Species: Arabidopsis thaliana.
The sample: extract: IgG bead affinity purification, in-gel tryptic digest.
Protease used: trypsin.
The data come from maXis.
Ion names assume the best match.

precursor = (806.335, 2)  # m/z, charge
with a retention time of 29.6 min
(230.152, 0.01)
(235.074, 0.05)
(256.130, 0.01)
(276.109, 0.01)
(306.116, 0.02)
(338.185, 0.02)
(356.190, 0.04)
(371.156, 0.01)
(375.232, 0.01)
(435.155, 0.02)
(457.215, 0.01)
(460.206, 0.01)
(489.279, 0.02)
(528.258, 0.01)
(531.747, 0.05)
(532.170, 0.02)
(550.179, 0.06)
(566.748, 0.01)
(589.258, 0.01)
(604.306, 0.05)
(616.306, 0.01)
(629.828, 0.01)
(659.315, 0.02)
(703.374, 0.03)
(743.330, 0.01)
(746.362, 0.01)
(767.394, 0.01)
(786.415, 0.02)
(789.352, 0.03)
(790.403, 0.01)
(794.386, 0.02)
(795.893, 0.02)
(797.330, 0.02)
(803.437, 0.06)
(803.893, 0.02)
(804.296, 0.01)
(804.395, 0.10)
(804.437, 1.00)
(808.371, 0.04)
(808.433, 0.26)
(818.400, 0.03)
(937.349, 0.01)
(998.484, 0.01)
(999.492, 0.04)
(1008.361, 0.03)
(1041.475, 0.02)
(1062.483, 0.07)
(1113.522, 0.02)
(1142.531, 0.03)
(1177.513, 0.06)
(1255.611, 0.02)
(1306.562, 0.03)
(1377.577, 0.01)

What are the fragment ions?
375.232 y3 +SLR, 489.279 y4 +N, 604.306 y5 +D, 703.374 y6 +V, 818.400 y7 +D, 1062.483 y9 +PM[Oxidation], 531.747 y9(2+), 1177.513 y10 +D, 589.258 y10(2+), 1306.562 y11 +E, 1377.577 y12 +A, 235.074 b2 +M[Oxidation]S, 306.116 b3 +A, 435.155 b4 +E, 550.179 b5 +D, 1008.361 b9, 998.484 y9-CH4SO, 1113.522 y10-CH4SO, 371.156 b4-CH4SO, 532.170 b5-H2O, 797.330 p-H2O(2+)

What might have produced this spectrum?
M[Oxidation]SAEDPM[Oxidation]DVDNSLR
Match probability: 0.99
Also possible: -

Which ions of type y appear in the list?
y3, y4, y5, y6, y7, y9, y10, y11 and y12.